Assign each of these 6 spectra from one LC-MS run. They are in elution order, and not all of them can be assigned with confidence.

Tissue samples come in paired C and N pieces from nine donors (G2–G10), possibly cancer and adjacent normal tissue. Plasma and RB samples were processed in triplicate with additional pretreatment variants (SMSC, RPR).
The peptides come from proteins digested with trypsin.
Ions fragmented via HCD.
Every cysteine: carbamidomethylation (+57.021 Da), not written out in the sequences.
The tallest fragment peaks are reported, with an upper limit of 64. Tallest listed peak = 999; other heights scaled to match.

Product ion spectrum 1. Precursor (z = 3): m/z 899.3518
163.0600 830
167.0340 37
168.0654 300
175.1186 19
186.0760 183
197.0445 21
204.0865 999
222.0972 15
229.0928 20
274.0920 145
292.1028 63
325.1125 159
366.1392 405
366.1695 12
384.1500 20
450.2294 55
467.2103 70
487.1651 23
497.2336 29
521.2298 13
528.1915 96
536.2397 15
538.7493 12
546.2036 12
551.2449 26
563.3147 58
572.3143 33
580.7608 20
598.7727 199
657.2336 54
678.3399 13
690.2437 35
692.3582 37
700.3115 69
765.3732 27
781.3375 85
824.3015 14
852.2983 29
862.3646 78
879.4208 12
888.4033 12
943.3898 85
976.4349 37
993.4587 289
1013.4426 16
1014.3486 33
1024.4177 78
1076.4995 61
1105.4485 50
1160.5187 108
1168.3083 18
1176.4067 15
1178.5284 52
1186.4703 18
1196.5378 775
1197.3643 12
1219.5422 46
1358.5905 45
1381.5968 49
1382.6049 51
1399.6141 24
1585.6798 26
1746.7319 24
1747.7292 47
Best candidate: NNSDISSTR carrying about 1703 Da of N-glycan of unsettled composition 0.90
Observed mass: 2695.034 Da
Interpreted peaks:
175.12  y1
450.23  y4
563.31  y5
678.34  y6
765.37  y7
879.42  y8
229.09  b2
168.07  HexNAc-2H2O oxonium
186.08  HexNAc-H2O oxonium
204.09  HexNAc oxonium
366.14  HexHexNAc oxonium
467.21  Y2³⁺
497.23  Y0²⁺
521.23  Y3³⁺
528.19  Hex2HexNAc oxonium
598.77  Y1²⁺
700.31  Y2²⁺
781.34  Y3²⁺
862.36  Y4²⁺
943.39  Y5²⁺
993.46  Y0
1196.54  Y1
1399.61  Y2

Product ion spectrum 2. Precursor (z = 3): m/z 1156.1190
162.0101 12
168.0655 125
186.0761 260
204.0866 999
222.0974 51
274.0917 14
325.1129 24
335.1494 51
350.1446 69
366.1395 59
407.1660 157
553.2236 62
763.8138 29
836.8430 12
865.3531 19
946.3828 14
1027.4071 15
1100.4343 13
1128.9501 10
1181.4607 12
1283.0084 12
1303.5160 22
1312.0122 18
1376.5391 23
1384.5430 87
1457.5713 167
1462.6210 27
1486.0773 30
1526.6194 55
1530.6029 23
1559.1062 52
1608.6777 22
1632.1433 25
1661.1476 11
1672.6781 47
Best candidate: unknown
Observed mass: 3465.335 Da

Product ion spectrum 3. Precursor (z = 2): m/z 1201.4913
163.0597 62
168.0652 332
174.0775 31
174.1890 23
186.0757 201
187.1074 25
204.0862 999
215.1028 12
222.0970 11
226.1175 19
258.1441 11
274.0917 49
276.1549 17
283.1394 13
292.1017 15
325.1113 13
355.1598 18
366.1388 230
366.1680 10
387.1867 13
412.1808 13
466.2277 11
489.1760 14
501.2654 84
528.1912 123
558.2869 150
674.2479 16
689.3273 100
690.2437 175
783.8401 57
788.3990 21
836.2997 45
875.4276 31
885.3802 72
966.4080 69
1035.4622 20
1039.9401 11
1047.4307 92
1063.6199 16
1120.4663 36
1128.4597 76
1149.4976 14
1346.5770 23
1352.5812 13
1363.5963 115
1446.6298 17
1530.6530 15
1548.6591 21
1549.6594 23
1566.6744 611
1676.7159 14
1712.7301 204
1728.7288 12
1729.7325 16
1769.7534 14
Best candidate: DVNCSVMGPQEK plus an N-glycan near 1038 Da; its composition is open 0.90
Observed mass: 2400.968 Da
Interpreted peaks:
276.15  y2
501.27  y4
558.29  y5
689.33  y6
788.40  y7
875.43  y8
1035.46  y9
1149.50  y10
215.10  b2
489.18  b4
258.14  y2-H2O
387.19  y3-NH3
187.11  a2
168.07  HexNAc-2H2O oxonium
186.08  HexNAc-H2O oxonium
204.09  HexNAc oxonium
366.14  HexHexNAc oxonium
528.19  Hex2HexNAc oxonium
783.84  Y1²⁺
885.38  Y2²⁺
966.41  Y3²⁺
1047.43  Y4²⁺
1128.46  Y5²⁺
1363.60  Y0
1566.67  Y1
1712.73  Y1+Fuc
1769.75  Y2
226.12  int PQ
283.14  int GPQ
355.16  int PQE
412.18  int GPQE

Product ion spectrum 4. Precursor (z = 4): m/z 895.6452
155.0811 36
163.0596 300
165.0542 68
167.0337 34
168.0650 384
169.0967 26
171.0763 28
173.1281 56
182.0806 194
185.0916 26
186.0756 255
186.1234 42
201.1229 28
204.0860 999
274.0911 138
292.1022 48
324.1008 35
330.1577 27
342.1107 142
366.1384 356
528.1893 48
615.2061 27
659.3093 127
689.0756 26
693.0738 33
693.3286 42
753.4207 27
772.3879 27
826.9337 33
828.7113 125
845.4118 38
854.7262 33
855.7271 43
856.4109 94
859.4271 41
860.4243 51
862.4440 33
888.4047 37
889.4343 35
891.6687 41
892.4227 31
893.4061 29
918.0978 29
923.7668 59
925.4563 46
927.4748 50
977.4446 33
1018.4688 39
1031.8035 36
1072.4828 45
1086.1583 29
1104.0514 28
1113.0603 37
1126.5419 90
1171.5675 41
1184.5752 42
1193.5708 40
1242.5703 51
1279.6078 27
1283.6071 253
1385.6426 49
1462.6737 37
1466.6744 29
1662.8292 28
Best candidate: no confident match
Observed mass: 3578.552 Da

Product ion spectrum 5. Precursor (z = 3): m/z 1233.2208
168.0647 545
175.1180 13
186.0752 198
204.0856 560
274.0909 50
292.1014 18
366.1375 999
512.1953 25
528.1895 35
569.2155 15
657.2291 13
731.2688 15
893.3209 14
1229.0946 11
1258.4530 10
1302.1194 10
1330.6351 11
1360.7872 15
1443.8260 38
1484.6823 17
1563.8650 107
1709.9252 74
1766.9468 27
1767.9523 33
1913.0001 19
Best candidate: no reliable match
Observed mass: 3696.641 Da

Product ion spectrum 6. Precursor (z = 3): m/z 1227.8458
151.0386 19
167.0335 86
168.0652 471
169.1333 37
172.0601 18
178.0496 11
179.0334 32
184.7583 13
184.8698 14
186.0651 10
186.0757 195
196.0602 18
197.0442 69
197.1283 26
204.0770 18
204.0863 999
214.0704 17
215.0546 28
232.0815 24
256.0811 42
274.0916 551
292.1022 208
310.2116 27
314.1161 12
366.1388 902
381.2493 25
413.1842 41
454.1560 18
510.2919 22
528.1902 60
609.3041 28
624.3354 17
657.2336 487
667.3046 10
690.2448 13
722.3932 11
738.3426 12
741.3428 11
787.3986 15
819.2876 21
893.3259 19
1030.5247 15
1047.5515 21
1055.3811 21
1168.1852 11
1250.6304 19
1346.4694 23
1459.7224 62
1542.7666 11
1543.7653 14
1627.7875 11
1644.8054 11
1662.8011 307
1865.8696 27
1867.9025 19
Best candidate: no confident match
Observed mass: 3680.516 Da